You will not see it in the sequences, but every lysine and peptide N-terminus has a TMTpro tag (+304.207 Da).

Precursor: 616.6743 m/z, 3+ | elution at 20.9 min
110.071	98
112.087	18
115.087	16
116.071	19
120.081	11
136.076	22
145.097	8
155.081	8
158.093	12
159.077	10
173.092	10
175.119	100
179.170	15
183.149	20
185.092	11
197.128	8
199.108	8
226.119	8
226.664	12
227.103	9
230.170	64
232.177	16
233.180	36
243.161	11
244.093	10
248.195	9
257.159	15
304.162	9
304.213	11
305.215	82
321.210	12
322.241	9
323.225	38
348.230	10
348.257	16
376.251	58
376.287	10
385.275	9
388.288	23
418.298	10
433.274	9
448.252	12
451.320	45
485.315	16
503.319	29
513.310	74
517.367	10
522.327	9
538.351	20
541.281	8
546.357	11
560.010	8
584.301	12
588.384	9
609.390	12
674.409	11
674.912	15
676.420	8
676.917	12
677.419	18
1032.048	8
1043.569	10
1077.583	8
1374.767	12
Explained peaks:
mz,ion
451.32,y1 +K
538.35,y2 +S
609.39,y3 +A
376.25,b1 +A
513.31,b2 +H
257.16,b2²⁺
448.25,b6²⁺
541.28,b8²⁺ +EG
348.26,a1
485.32,a2
244.09,EGG internal
110.07,imm(H)
305.22,tag ion
Putative peptide: AHPLGDEGGTASK (99%)
Modifications: only the fixed ones
Chemical formula: C67[13C]14H132N18[15N]4O26
Calculated mass: 1847.0034 Da
Precursor mass error: -1.3 ppm
Share of listed intensity explained: 37%
Bonds covered: 7 of 12
Species: Homo sapiens
Observed mass: 1847.001 Da
Order not fixed by the main ion series: P3-D6, E7-G8, G9-T10

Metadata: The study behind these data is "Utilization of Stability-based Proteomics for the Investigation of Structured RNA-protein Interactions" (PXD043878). In terms of species, the sample is from Homo sapiens. Experimental condition: strain: LNCaP; material: nuclear lysate. Enzymatic digestion was performed using trypsin. Precursors were fragmented using HCD; instrument: Orbitrap Exploris 480.